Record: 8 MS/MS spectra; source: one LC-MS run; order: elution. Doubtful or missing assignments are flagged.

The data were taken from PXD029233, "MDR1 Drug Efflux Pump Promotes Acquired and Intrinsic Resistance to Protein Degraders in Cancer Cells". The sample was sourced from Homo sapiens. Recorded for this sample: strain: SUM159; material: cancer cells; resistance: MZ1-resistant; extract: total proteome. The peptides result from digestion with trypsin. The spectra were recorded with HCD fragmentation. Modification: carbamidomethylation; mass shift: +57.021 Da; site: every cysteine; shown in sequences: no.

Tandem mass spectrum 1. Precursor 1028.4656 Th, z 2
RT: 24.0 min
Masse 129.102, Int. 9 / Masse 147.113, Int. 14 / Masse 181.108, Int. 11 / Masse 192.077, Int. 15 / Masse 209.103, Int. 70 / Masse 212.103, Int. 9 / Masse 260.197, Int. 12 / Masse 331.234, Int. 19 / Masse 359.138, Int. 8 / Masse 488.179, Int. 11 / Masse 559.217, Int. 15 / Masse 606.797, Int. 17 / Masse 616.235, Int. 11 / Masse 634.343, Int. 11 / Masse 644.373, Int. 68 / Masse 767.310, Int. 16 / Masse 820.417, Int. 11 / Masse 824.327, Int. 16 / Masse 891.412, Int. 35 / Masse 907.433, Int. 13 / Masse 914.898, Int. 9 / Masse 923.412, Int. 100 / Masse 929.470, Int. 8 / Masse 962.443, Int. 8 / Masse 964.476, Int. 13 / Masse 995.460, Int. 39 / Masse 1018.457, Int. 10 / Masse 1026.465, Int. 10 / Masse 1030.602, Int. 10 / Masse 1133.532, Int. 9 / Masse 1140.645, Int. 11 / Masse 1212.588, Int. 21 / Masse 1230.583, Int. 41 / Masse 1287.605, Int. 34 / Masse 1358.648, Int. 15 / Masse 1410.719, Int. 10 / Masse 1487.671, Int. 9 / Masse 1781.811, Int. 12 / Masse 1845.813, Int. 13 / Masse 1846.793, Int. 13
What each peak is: 129.102 is y1-H2O, 147.113 is y1, 181.108 is a2, 209.103 is b2, 212.103 is internal PN, 260.197 is y2, 331.234 is y3, 359.138 is internal PNM(+15.99), 488.179 is internal PNM(+15.99)E, 559.217 is internal PNM(+15.99)EA, 606.797 is y12-H2O 2+, 616.235 is internal PNM(+15.99)EAG, 634.343 is y6, 767.310 is b7, 824.327 is b8, 891.412 is y18-CH4SO 2+, 907.433 is y9, 914.898 is y18-NH3 2+, 923.412 is y18 2+, 995.460 is precursor-CH4SO 2+, 1133.532 is y11, 1230.583 is y12, 1287.605 is y13, 1358.648 is y14, 1487.671 is y15, 1781.811 is y18-CH4SO, 1845.813 is y18
Candidate: AHPNM(+15.99)EAGPPESGESTDALK at M+2 (98%)
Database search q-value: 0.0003
Organism: Homo sapiens
Observed mass: 2054.917 Da (M+2 peak)

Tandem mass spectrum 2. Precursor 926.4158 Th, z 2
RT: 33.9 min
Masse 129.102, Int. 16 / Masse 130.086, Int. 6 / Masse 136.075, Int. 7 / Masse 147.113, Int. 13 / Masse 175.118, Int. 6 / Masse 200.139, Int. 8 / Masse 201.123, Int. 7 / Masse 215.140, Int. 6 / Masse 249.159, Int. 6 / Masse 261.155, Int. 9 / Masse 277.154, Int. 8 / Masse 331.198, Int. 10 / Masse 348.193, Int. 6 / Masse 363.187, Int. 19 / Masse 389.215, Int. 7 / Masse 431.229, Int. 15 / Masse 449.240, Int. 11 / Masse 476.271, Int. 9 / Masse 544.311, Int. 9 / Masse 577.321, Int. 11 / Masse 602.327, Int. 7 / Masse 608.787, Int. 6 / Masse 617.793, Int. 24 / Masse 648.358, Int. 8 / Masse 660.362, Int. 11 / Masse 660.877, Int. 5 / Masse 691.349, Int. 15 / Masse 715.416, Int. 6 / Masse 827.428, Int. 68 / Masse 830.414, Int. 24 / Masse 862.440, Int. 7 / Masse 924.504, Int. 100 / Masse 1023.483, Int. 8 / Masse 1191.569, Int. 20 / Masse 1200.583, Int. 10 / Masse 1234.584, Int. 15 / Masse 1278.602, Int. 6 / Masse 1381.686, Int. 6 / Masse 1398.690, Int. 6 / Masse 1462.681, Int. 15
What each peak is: 129.102 is y1-H2O, 130.086 is y1-NH3, 147.113 is y1, 1023.483 is y10, 1191.569 is y12, 1278.602 is y13
Candidate: EANNGSSPAGSLADAM(+15.99)SQK at M+1 (45%); alternatively EANN(+0.98)GSSPAGSLADAM(+15.99)SQK (15%)
The 1 Da shift has two readings: isotope or deamidation.
Observed mass: 1850.817 Da (M+1 peak)

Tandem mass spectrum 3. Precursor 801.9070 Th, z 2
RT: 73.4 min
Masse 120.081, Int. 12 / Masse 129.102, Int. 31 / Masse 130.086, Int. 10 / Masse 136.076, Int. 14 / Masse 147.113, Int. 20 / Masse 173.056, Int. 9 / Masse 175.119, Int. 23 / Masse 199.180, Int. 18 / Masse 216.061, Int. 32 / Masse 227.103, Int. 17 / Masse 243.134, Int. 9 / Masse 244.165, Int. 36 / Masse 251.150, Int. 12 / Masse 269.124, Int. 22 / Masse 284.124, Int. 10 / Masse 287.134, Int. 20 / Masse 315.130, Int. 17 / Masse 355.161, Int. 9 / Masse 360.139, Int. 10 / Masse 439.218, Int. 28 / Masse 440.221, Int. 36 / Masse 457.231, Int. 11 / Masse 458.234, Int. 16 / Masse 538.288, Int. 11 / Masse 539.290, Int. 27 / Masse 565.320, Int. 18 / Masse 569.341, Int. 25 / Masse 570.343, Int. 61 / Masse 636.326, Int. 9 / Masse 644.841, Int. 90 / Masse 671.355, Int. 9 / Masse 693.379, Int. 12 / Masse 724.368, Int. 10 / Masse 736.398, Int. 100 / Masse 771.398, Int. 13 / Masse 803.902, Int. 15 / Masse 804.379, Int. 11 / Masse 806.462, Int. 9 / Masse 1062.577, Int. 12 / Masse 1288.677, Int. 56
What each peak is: 175.119 is y1, 216.061 is b2, 284.124 is internal PEG, 287.134 is a3, 315.130 is b3, 355.161 is internal PEGA, 565.320 is y5, 636.326 is y12-NH3 2+, 644.841 is y12 2+, 693.379 is y6, 806.462 is y7, 1062.577 is y10, 1288.677 is y12
Candidate: (+43.01)-DGVPEGAQLQGPVHR (65%)
Observed mass: 1601.799 Da

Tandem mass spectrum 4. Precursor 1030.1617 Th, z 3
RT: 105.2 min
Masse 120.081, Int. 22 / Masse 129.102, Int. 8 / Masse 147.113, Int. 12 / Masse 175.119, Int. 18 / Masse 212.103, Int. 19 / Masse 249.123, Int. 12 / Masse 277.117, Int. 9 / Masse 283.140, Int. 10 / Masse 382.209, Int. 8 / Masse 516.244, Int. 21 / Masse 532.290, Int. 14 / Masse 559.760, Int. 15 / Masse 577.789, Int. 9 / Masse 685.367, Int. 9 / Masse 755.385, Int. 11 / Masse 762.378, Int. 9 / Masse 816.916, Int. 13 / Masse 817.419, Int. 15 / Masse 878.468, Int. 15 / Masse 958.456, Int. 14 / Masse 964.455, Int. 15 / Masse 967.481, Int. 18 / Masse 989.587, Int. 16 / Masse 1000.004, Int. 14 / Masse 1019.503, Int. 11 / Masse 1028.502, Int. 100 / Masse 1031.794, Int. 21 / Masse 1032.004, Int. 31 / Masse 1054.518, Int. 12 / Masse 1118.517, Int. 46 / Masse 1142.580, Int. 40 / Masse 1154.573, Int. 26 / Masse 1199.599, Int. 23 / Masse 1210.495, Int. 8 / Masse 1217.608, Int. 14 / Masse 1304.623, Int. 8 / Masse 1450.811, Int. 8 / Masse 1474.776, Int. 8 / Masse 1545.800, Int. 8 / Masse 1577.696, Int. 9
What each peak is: 175.119 is y1, 212.103 is internal PN, 382.209 is internal LGPN, 516.244 is y9 2+, 532.290 is y4, 559.760 is y10 2+, 685.367 is b6, 755.385 is b15 2+, 762.378 is y6, 958.456 is b9, 967.481 is y9-CH4SO, 1019.503 is b21-H2O 2+, 1028.502 is b21 2+, 1054.518 is y10-CH4SO, 1118.517 is y10, 1142.580 is b11, 1199.599 is b12, 1304.623 is y12, 1577.696 is y15
Candidate: RTLNAEGTDALGPNVDGTSVSPGDTEPM(+15.99)IR at M+2 (85%)
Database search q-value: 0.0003
Organism: Homo sapiens
Observed mass: 3087.463 Da (M+2 peak)

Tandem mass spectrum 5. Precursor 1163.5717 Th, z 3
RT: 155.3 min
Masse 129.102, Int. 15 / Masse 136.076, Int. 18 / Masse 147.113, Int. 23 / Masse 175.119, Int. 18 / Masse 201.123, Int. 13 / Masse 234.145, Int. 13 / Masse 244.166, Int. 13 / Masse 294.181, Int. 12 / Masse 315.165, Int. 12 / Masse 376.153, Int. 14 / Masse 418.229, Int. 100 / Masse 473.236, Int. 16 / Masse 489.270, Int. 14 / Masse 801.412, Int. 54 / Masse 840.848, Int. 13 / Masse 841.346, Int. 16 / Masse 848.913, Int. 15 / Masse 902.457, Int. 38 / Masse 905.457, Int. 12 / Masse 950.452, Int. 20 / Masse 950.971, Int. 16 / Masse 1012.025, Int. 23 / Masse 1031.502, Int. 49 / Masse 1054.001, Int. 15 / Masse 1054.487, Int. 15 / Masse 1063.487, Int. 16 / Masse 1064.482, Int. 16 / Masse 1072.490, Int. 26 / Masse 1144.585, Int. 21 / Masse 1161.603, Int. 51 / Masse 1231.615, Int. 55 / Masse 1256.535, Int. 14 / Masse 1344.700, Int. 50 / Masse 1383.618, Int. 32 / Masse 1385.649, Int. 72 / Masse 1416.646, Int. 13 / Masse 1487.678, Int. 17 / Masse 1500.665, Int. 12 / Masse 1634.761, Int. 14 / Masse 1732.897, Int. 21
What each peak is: 129.102 is y1-H2O, 147.113 is y1, 201.123 is internal SI, 234.145 is y2, 315.165 is internal INS, 418.229 is y4, 489.270 is y5, 801.412 is y8, 902.457 is y9, 1031.502 is y10, 1063.487 is b19-H2O 2+, 1072.490 is b19 2+, 1144.585 is y11, 1231.615 is y12, 1256.535 is b10, 1344.700 is y13
Candidate: EQFM(+15.99)ENHNPINSATSISNIISIETPNTAPSSK at M+1 (90%)
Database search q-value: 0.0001
Organism: Homo sapiens
Observed mass: 3487.693 Da (M+1 peak)

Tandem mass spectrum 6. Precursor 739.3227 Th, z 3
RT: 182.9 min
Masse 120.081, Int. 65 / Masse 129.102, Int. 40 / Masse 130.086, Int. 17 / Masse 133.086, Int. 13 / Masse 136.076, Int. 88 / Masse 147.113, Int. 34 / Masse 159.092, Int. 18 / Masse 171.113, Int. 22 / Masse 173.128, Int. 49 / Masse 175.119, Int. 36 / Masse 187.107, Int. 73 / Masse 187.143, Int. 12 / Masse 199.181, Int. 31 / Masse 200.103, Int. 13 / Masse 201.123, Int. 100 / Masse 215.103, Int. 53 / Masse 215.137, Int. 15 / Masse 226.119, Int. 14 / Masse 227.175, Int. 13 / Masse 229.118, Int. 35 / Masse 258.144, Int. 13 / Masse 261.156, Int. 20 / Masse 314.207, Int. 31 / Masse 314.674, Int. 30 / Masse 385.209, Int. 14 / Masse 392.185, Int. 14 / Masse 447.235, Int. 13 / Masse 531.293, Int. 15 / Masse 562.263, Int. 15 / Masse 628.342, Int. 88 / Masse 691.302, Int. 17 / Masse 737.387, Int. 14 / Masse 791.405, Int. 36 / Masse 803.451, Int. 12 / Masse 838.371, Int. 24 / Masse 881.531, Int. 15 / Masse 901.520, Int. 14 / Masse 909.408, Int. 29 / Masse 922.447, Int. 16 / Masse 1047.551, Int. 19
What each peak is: 120.081 is imm. F, 129.102 is y1-H2O, 130.086 is y1-NH3, 147.113 is y1, 159.092 is imm. W, 187.107 is a2, 215.103 is b2, 261.156 is y2, 385.209 is b4, 447.235 is y3, 562.263 is y4, 691.302 is y5, 838.371 is y6, 909.408 is y7
Candidate: DVLGMAQDEM(+15.99)AQAFEDWNK at M+2 (75%); alternatively DVLGM(+15.99)AQDEMAQAFEDWNK at M+2 (20%)
The doubt is over which residue is modified.
Organism: Homo sapiens
Observed mass: 2214.946 Da (M+2 peak)

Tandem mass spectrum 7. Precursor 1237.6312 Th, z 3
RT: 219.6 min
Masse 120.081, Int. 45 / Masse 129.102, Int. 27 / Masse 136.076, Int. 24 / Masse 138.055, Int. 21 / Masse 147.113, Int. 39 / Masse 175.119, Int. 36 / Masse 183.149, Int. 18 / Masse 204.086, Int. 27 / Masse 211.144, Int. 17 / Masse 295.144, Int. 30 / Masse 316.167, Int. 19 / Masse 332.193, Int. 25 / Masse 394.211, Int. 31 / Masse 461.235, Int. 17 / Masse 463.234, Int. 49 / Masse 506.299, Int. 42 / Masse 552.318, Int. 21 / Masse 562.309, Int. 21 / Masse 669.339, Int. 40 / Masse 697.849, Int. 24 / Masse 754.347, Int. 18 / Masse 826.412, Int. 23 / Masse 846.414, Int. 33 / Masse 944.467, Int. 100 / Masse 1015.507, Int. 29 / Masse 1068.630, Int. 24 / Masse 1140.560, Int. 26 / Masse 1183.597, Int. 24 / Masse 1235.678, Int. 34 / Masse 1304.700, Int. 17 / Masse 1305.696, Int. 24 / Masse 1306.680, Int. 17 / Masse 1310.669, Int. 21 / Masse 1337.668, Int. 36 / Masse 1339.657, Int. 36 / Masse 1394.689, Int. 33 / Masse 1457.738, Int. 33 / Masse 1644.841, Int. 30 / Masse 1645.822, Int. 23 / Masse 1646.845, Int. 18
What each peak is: 120.081 is imm. F, 129.102 is y1-H2O, 147.113 is y1, 295.144 is b2, 332.193 is y3, 394.211 is b3, 461.235 is y4, 463.234 is b4-H2O, 552.318 is internal PGNVLA, 669.339 is y14 2+, 697.849 is y15 2+, 846.414 is y18 2+, 944.467 is y9, 1015.507 is y10, 1183.597 is y12, 1337.668 is y14, 1394.689 is y15
Candidate: FFVSVPGNVLATLN(+0.98)GSVLDSPAEGPGPAAPASEVEGQK at M+1 (55%); alternatively FFVSVPGNVLATLNGSVLDSPAEGPGPAAPASEVEGQK at M+2 (25%); alternatively FFVSVPGN(+0.98)VLATLNGSVLDSPAEGPGPAAPASEVEGQK at M+1 (10%)
The 1 Da shift has two readings: isotope or deamidation.
Organism: Homo sapiens
Observed mass: 3709.872 Da (M+1 peak)

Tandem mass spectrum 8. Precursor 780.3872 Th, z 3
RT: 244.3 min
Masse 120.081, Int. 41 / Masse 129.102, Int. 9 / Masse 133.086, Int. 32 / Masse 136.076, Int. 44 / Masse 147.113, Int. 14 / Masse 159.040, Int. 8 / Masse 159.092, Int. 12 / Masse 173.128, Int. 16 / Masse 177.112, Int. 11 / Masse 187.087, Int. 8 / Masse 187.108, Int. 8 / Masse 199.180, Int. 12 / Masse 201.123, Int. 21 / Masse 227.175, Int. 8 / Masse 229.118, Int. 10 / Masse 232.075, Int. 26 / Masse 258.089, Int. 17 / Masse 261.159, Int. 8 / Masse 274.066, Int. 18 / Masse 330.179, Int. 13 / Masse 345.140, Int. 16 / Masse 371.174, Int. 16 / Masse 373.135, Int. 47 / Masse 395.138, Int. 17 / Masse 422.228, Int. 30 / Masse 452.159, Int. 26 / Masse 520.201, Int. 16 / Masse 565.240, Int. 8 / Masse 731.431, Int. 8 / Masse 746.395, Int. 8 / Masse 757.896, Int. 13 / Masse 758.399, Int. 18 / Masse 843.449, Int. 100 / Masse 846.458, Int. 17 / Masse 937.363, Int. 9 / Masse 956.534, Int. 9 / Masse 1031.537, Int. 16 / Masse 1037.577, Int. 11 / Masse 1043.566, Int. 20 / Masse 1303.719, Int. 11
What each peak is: 120.081 is imm. F, 136.076 is imm. Y, 173.128 is internal LS-CO, 199.180 is internal IL-CO, 201.123 is internal LS, 227.175 is internal IL, 229.118 is internal EV, 232.075 is b2, 258.089 is internal PC, 261.159 is internal FL, 371.174 is internal LPC, 373.135 is internal ENE, 395.138 is b3, 422.228 is y7 2+, 452.159 is b4, 565.240 is b5, 746.395 is y6, 843.449 is y7, 937.363 is b8, 956.534 is y8, 1043.566 is y9, 1303.719 is y11
Candidate: (+43.01)-GMYGIENEVFLSLPCILNAR (90%)
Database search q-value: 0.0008
Organism: Homo sapiens
Observed mass: 2338.140 Da